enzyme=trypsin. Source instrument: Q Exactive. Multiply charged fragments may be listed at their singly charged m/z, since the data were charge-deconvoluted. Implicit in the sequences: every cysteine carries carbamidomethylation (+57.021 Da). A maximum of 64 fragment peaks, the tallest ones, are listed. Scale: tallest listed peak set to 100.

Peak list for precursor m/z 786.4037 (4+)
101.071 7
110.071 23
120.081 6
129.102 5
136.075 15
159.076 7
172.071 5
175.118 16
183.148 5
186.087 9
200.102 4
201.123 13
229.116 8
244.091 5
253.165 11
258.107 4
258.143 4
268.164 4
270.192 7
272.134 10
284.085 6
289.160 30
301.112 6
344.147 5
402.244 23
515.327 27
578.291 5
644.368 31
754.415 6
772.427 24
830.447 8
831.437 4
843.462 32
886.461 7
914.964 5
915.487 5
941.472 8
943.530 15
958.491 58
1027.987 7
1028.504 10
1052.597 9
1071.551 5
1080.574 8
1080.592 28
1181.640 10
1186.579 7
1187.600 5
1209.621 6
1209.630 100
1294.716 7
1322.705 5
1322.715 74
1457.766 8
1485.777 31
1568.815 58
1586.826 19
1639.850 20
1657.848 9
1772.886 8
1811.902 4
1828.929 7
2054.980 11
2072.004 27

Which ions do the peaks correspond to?
101.071: immonium Q
110.071: immonium H
136.075: immonium Y
172.071: internal-NG
175.118: y1
186.087: internal-AN
200.102: internal-AQ
201.123: internal-DI-CO
229.116: internal-DI
244.091: internal-QD
253.165: b2-NH3
258.107: internal-QE
270.192: b2
272.134: y2-NH3
289.160: y2
301.112: internal-GQD
402.244: y3
515.327: y4
644.368: y5
754.415: y6-H2O
772.427: y6
830.447: b7
843.462: y7
886.461: b15²⁺
914.964: b16²⁺
941.472: y8-NH3
943.530: b8
958.491: y8
1027.987: b18-NH3²⁺
1052.597: a9
1080.592: b9
1181.640: a10
1209.630: b10
1294.716: a11
1322.715: b11
1485.777: b12
1568.815: b13-H2O
1586.826: b13
1639.850: b14-H2O
1657.848: b14
1811.902: b16-NH3
1828.929: b16
2054.980: b18-NH3
2072.004: b18

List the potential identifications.
IRPSVYNLHEIYTANGQDIDAQELINR - 0.99

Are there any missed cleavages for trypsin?
No site was missed.

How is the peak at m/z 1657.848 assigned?
Ion: b14. m/z: 1657.848. Corresponds to the first 14 residues (IRPSVYNLHEIYTA), charge 1+.

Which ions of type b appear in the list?
b2, b7, b8, b9, b10, b11, b12, b13, b14, b15, b16 and b18.